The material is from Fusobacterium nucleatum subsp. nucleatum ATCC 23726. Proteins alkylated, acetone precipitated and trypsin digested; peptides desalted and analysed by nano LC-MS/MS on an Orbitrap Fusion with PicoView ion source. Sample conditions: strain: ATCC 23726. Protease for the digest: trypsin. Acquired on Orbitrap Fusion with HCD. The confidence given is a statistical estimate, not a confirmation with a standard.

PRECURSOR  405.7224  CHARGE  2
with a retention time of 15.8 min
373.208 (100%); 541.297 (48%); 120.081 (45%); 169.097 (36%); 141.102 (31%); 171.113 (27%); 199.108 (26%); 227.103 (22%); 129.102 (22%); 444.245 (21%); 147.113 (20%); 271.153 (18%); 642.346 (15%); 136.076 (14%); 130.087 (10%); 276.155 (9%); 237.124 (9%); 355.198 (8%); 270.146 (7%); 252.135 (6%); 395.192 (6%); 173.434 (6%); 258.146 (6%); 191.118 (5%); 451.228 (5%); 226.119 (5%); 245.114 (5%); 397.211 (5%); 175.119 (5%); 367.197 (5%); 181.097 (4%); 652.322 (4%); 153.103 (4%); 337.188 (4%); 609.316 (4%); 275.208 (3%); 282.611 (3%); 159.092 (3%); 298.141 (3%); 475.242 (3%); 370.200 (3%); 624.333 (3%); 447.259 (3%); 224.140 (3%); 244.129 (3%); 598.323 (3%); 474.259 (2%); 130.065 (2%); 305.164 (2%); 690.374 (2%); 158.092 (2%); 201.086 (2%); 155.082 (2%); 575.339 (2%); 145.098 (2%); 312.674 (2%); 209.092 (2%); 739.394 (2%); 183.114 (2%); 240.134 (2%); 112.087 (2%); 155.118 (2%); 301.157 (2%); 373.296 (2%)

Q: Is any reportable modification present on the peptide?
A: No modifications to list.

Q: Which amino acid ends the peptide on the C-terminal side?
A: K = lysine.

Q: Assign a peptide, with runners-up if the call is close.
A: {"APTPAPEK": 0.99}

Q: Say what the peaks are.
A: 129.102 = y1-H2O, 130.087 = y1-NH3, 141.102 = a2, 147.113 = y1, 169.097 = b2, 171.113 = internal-PT-CO, 181.097 = internal-PT-H2O, 199.108 = internal-PT, 209.092 = internal-PE-H2O, 227.103 = internal-PE, 252.135 = b3-H2O, 258.146 = y2-H2O, 270.146 = b3, 271.153 = y5^2, 276.155 = y2, 298.141 = internal-APE, 312.674 = y6-H2O^2, 355.198 = y3-H2O, 367.197 = b4, 370.200 = y7^2, 373.208 = y3, 395.192 = internal-PAPE, 397.211 = p-NH3^2, 444.245 = y4, 541.297 = y5, 624.333 = y6-H2O, 642.346 = y6, 739.394 = y7

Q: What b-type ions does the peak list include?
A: b2, b3 and b4.

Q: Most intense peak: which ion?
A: m/z 373.208: y3, the last 3 residues (PEK), charge 1+.